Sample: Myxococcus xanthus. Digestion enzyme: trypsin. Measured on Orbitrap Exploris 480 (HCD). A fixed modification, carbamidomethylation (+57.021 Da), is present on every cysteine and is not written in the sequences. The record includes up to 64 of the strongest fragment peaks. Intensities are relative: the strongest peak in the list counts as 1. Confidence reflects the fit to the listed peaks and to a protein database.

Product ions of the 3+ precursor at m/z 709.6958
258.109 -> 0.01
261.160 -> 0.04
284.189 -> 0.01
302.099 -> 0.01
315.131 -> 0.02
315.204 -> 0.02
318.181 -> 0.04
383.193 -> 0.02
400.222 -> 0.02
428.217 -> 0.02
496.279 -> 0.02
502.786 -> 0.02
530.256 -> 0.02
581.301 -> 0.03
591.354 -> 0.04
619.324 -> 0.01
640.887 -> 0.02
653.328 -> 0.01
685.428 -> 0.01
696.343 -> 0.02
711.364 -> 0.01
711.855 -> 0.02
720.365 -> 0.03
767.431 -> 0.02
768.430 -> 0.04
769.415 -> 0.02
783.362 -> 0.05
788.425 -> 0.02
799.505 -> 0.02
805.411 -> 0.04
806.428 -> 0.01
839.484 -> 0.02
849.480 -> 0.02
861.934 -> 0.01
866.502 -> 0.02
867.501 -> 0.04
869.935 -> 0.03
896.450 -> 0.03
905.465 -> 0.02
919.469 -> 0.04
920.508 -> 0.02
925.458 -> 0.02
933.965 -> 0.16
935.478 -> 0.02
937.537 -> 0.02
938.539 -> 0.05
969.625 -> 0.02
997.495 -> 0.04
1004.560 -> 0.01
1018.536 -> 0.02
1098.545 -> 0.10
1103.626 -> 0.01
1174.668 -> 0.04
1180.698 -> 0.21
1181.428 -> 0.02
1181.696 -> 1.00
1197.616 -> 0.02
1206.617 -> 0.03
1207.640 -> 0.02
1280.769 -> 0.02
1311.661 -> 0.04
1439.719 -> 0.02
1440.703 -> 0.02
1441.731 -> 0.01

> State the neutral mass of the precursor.
With 1.00728 as the proton mass, (m/z − 1.00728) × 3 = 2126.066 Da.

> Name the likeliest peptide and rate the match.
FIGAEGIQNVTTLSDYKDR
Confidence: confident

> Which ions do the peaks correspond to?
GAE internal at 258.109, b2 at 261.160, GAEG internal at 315.131, b3 at 318.181, EGIQ internal at 428.217, y4 at 581.301, y5 at 696.343, y12-H2O²⁺ at 711.364, y12-NH3²⁺ at 711.855, y12²⁺ at 720.365, y6 at 783.362, y14²⁺ at 805.411, y15²⁺ at 869.935, y7 at 896.450, y16²⁺ at 905.465, b17²⁺ at 919.469, y17-NH3²⁺ at 925.458, y17²⁺ at 933.965, y8 at 997.495, y9 at 1098.545, y10 at 1197.616, y11 at 1311.661, y12 at 1439.719

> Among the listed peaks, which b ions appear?
b2, b3 and b17.

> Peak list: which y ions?
y4, y5, y6, y7, y8, y9, y10, y11, y12, y14, y15, y16 and y17.

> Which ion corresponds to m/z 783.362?
m/z 783.362 is y6: the last 6 residues (SDYKDR), charge 1+.